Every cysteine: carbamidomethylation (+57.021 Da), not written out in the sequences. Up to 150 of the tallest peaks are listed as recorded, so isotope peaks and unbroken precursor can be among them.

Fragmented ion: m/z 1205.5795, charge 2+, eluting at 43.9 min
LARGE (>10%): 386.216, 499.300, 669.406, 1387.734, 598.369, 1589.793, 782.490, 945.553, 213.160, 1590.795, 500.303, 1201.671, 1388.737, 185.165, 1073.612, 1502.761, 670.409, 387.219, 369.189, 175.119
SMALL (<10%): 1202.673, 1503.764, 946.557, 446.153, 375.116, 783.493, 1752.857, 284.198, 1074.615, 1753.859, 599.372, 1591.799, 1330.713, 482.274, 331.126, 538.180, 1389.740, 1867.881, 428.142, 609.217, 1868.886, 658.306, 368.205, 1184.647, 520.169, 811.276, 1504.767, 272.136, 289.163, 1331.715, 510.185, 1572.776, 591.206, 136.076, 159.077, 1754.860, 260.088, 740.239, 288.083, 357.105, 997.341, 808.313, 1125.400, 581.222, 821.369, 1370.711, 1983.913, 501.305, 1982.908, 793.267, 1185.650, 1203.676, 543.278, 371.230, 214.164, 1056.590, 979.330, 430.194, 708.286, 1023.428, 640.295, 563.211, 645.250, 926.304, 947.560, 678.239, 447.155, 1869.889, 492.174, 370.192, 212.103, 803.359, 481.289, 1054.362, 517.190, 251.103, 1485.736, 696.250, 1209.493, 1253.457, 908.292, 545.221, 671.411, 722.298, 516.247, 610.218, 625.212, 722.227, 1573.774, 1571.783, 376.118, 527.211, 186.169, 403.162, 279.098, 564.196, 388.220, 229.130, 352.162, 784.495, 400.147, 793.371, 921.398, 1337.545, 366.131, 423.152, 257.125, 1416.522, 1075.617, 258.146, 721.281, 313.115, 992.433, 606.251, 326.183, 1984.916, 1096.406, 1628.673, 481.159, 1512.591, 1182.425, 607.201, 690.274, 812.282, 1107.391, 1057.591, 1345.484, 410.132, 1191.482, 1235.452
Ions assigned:
175.119,y1 +R
289.163,y2 +N
386.216,y3 +P
499.300,y4 +L
598.369,y5 +V
669.406,y6 +A
782.490,y7 +L
945.553,y8 +Y
1073.612,y9 +Q
1201.671,y10 +Q
1330.713,y11 +E
1387.734,y12 +G
1502.761,y13 +D
1589.793,y14 +S
1752.857,y15 +Y
1867.881,y16 +D
1982.908,y17 +D
213.160,b2 +IV
284.198,b3 +A
371.230,b4 +S
543.278,b6 +GD
658.306,b7 +D
821.369,b8 +Y
1023.428,b10 +SD
1209.493,b12 +GE
1337.545,b13 +Q
1628.673,b15 +QY
272.136,y2-NH3
368.205,y3-H2O
369.189,y3-NH3
481.289,y4-H2O
482.274,y4-NH3
1056.590,y9-NH3
1184.647,y10-NH3
1370.711,y12-NH3
1485.736,y13-NH3
1571.783,y14-H2O
1572.776,y14-NH3
640.295,b7-H2O
803.359,b8-H2O
1191.482,b12-H2O
185.165,a2
793.371,a8
159.077,int AS
212.103,int PN
229.130,int QQ-CO
251.103,int YS
257.125,int QQ
258.146,int VAS
260.088,int SGD
279.098,int DY
288.083,int GDD
331.126,int ASGD
366.131,int DYS
375.116,int SGDD
423.152,int YSDG
481.159,int DDYS
136.076,imm(Y)
186.169,a2 iso1
214.164,b2 iso1
370.192,y3-NH3 iso1
376.118,int SGDD iso1
387.219,y3 iso1
388.220,y3 iso2
500.303,y4 iso1
501.305,y4 iso2
599.372,y5 iso1
670.409,y6 iso1
671.411,y6 iso2
783.493,y7 iso1
784.495,y7 iso2
946.557,y8 iso1
947.560,y8 iso2
1057.591,y9-NH3 iso1
1074.615,y9 iso1
1075.617,y9 iso2
1185.650,y10-NH3 iso1
1202.673,y10 iso1
1203.676,y10 iso2
1331.715,y11 iso1
1388.737,y12 iso1
1389.740,y12 iso2
1503.764,y13 iso1
1504.767,y13 iso2
1573.774,y14-NH3 iso1
1590.795,y14 iso1
1591.799,y14 iso2
1753.859,y15 iso1
1754.860,y15 iso2
1868.886,y16 iso1
1869.889,y16 iso2
1983.913,y17 iso1
1984.916,y17 iso2
Match: IVASGDDYSDGEQQYLAVLPNR, 99%
Formula: C104H160N28O38
Theoretical neutral mass: 2409.1448 Da
Precursor mass error: -0.2 ppm
Share of listed intensity explained: 88%
Bonds covered: 20 of 21
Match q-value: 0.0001
Observed mass: 2409.144 Da

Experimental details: The sample is from Prevotella intermedia ATCC 25611 = DSM 20706. Sample conditions: strain: ATCC 25611. The proteins had been digested by trypsin. Data acquired on Orbitrap Fusion Lumos.